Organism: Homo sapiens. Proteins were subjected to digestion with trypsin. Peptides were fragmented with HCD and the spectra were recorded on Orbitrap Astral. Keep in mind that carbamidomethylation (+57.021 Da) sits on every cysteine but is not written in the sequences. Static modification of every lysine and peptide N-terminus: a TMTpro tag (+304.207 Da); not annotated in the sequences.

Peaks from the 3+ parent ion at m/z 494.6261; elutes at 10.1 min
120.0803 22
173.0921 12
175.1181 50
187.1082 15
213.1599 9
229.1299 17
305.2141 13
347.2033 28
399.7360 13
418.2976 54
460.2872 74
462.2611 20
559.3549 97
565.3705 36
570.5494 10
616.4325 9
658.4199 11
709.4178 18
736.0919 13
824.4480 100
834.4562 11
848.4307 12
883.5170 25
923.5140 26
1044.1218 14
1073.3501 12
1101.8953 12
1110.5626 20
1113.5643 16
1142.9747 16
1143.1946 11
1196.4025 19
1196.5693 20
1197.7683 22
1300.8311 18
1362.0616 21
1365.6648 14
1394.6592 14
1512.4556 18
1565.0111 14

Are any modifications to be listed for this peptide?
Nope.

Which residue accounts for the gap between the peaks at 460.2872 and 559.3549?
The gap comes to 99.0677. The residue that fits is valine (V), residue mass 99.0684.

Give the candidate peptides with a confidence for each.
LFSGDVVLTAR [99%]

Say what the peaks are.
immonium F = 120.0803, internal TA = 173.0921, y1 = 175.1181, internal VL = 213.1599, y2-NH3 = 229.1299, tag ion = 305.2141, y3 = 347.2033, b1 = 418.2976, y4 = 460.2872, y5 = 559.3549, b2 = 565.3705, y6 = 658.4199, b4 = 709.4178, b5 = 824.4480, b6 = 923.5140

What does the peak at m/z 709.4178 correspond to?
m/z 709.4178 = b4; the first 4 residues (LFSG), charge 1+.

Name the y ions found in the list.
y1, y3, y4, y5 and y6.

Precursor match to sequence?
The calculated value is m/z 494.6264, and the resulting error is -0.6 ppm.

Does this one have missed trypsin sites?
Zero missed sites.